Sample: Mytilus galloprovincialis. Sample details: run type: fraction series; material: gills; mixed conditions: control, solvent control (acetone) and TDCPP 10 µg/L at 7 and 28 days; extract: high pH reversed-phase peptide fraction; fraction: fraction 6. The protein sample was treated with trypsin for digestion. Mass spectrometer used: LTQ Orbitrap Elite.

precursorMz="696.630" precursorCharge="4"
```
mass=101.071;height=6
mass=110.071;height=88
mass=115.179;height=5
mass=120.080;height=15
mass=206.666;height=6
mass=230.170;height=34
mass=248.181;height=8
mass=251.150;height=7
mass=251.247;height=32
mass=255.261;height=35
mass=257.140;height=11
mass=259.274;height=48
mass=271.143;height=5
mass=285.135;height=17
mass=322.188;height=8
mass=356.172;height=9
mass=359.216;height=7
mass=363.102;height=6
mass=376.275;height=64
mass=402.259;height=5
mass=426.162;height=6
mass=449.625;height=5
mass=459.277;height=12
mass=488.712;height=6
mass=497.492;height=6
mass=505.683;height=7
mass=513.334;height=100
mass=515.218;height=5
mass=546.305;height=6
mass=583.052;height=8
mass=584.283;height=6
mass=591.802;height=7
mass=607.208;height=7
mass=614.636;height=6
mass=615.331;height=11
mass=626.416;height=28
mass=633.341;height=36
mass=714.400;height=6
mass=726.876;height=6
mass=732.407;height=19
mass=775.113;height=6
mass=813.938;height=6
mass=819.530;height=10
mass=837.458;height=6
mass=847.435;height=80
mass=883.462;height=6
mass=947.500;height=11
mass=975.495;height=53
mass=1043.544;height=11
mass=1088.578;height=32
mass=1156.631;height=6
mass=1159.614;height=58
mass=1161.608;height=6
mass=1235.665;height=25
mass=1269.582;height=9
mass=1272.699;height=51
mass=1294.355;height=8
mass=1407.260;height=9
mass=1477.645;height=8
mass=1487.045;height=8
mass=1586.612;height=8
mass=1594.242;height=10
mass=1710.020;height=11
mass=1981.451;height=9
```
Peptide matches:
1) [+229.1629]-QTSSVDQLAIHFALDGNMIHK[+229.1629] (0.99)
Mods: a TMT 6/10/11-plex tag on the N-terminus and a TMT 6/10/11-plex tag on K21
Calculated monoisotopic mass: 2782.4842 Da
From protein: Dynein intermediate chain 1, axonemal (MGAL_10B006669, A0A8B6GJK9)
Protein positions: 96-116
Protein's organism: Mytilus galloprovincialis
Neutral mass: 2782.491 Da
Order not fixed by the main ion series: Q1-T2, H11-A13, D15-M18
Peak assignments: immonium Q at 101.071; immonium H at 110.071; immonium F at 120.080; whole tag at 230.170; int IH at 251.150; int HF-CO at 257.140; int HF at 285.135; int AIH at 322.188; int HFA at 356.172; y1 at 376.275; b2 at 459.277; y2 at 513.334; b3 at 546.305; b4-H2O at 615.331; y3 at 626.416; b4 at 633.341; b5-H2O at 714.400; b5 at 732.407; b6 at 847.435; a7 at 947.500; b7 at 975.495; y7 at 1043.544; b8 at 1088.578; y8 at 1156.631; b9 at 1159.614; b10 at 1272.699